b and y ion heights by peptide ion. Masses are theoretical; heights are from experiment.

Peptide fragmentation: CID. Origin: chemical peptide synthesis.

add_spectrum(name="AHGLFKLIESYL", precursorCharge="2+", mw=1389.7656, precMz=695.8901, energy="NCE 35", mz_array=np.array([209.10, 266.12, 295.17, 379.21, 382.20, 384.23, 505.30, 511.24, 526.28, 548.81, 563.33, 624.32, 630.34, 654.37, 660.37, 767.46, 865.50, 880.54, 1009.58, 1012.57, 1096.61, 1182.68, 1259.68]), intensity_array=np.array([5, 2, 5, 6, 2, 1, 1, 6, 6, 8, 2, 4, 100, 2, 12, 2, 3, 17, 15, 4, 3, 16, 1]), ann=["b2", "b3", "y2", "b4", "y3", "b7^2", "b9^2", "y4", "b5", "b10^2", "y9^2", "y5", "b11^2", "b6", "y11^2", "b7", "y7", "b8", "b9", "y8", "b10", "y10", "b11"])

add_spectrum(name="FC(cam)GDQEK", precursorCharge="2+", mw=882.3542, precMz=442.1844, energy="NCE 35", mz_array=np.array([147.11, 260.12, 276.16, 308.11, 365.13, 368.65, 404.21, 480.15, 519.24, 576.26, 608.21, 736.29, 737.26]), intensity_array=np.array([1, 1, 1, 37, 2, 9, 11, 4, 3, 100, 1, 13, 6]), ann=["y1", "y4^2", "y2", "b2", "b3", "y6^2", "y3", "b4", "y4", "y5", "b5", "y6", "b6"])

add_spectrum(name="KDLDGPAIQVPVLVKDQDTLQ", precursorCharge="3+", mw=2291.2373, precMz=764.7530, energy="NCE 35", mz_array=np.array([244.13, 260.16, 265.13, 349.18, 357.21, 361.21, 405.72, 424.21, 469.75, 472.24, 476.24, 519.28, 529.26, 530.29, 567.81, 579.82, 604.29, 617.35, 626.31, 673.89, 697.35, 719.32, 741.91, 787.47, 798.45, 810.44, 844.98, 847.42, 882.50, 938.49, 946.48, 1017.05, 1025.06, 1037.56, 1059.57, 1082.58, 1134.62, 1158.64, 1233.68, 1255.69, 1346.77, 1354.76, 1445.84, 1595.90]), intensity_array=np.array([1, 18, 1, 1, 3, 9, 5, 2, 6, 16, 26, 81, 3, 11, 6, 1, 6, 28, 2, 76, 12, 28, 5, 22, 5, 22, 19, 53, 3, 30, 44, 7, 2, 100, 23, 2, 1, 3, 7, 44, 2, 3, 3, 1]), ann=["b2", "y2", "b5^2", "b7^2", "b3", "y3", "b8^2", "y7^2", "b9^2", "b4", "y4", "b10^2", "b5", "y9^2", "b11^2", "y10^2", "y5", "b12^2", "b6", "b13^2", "b7", "y6", "y13^2", "b15^2", "y14^2", "b8", "b16^2", "y7", "y16^2", "b9", "y8", "b19^2", "y19^2", "b10", "y9", "y20^2", "b11", "y10", "b12", "y11", "b13", "y12", "b14", "y14"])

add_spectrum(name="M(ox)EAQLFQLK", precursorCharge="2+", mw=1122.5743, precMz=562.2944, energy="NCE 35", mz_array=np.array([260.20, 268.17, 277.09, 348.12, 388.26, 424.26, 476.18, 488.78, 535.32, 589.27, 648.41, 736.33, 776.47, 847.50, 864.39, 976.55, 977.48]), intensity_array=np.array([20, 1, 32, 40, 26, 4, 22, 1, 79, 25, 57, 17, 74, 100, 14, 7, 19]), ann=["y2", "y4^2", "b2", "b3", "y3", "y7^2", "b4", "y8^2", "y4", "b5", "y5", "b6", "y6", "y7", "b7", "y8", "b8"])

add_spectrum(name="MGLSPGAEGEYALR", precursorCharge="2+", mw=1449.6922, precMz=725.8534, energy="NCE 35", mz_array=np.array([288.20, 302.15, 359.24, 389.19, 419.21, 483.24, 486.24, 522.30, 531.76, 543.26, 575.28, 614.30, 631.82, 651.35, 660.33, 708.37, 743.34, 800.36, 837.41, 908.45, 929.40, 965.47, 1062.52, 1092.47, 1149.55, 1163.50, 1262.64, 1276.59, 1319.66]), intensity_array=np.array([1, 4, 1, 14, 1, 1, 1, 5, 35, 1, 25, 3, 4, 2, 3, 15, 2, 1, 11, 3, 2, 5, 100, 1, 11, 1, 1, 2, 1]), ann=["y2", "b3", "y3", "b4", "y7^2", "y9^2", "b5", "y4", "y10^2", "b6", "y11^2", "b7", "y12^2", "y5", "y13^2", "y6", "b8", "b9", "y7", "y8", "b10", "y9", "y10", "b11", "y11", "b12", "y12", "b13", "y13"])